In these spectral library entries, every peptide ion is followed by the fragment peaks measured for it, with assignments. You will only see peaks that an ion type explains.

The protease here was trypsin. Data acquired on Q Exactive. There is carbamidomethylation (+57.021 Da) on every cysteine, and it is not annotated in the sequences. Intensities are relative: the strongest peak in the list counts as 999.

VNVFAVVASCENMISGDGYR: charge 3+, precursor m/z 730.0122
102.055 172 imm E
104.053 221 imm M
120.081 495 imm F
133.043 104 imm C(cam)
136.076 309 imm Y
158.094 74 y1-17
171.113 137 int(AV)
175.119 288 y1
197.092 70 b2-17
214.119 762 b2
219.114 104 int(FA)
248.070 82 int(SC)
313.187 71 b3
318.181 179 int(VFA)
395.204 674 y3
404.126 77 int(CEN)
432.223 93 int(NVFA)
531.293 215 b5
567.252 174 y5
630.362 117 b6
654.286 999 y6
767.369 456 y7
1012.452 95 y9
1013.464 100 y9 M+1
Chance of being right: 0.99